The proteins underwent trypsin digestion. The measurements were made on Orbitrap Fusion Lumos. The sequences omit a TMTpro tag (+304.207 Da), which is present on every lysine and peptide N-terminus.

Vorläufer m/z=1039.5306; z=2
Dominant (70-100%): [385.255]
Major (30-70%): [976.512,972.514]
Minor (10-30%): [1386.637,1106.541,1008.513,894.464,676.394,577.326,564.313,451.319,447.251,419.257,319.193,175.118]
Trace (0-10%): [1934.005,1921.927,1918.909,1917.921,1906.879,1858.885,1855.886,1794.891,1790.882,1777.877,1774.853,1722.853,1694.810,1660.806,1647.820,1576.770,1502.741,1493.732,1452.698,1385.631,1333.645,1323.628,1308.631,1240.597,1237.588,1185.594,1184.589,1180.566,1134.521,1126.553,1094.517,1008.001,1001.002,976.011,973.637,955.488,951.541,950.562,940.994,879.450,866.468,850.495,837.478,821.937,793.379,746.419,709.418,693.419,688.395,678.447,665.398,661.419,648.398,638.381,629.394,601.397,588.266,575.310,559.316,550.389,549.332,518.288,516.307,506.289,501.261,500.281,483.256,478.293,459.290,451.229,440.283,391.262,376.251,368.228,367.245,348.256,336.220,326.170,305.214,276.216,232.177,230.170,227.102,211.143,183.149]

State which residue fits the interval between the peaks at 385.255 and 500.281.
The separation is 115.026, consistent with aspartate (D) at residue mass 115.027.

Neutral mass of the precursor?
Taking the proton mass 1.00728 off the m/z and then multiplying by 2 gives 2077.047 Da.

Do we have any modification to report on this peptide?
Yes, the following: dioxidation on W5.

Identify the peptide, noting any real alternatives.
NSAVW(diox)PDPEVFDPLR [90%]

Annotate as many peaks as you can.
175.118  y1
385.255  y3
500.281  y4
746.419  y6
972.514  y8
1184.589  y10
419.257  b1
506.289  b2
577.326  b3
676.394  b4
894.464  b5
1106.541  b7
367.245  y3-H2O
368.228  y3-NH3
483.256  y4-NH3
955.488  y8-NH3
1385.631  y11-NH3
559.316  b3-H2O
1185.594  b8-H2O
391.262  a1
478.293  a2
549.332  a3
648.398  a4
866.468  a5
183.149  internal PL-CO
211.143  internal PL
227.102  internal PE
326.170  internal PEV
588.266  internal PEVFD
305.214  tag ion

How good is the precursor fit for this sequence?
The mass error is +1.2 ppm, as the calculated m/z is 1039.5293.

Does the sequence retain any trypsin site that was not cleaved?
The peptide contains none.

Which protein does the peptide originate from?
Cytochrome P450 4B1 (Cyp4b1, Q64462), residues 415 to 429.

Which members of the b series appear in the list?
b1, b2, b3, b4, b5 and b7.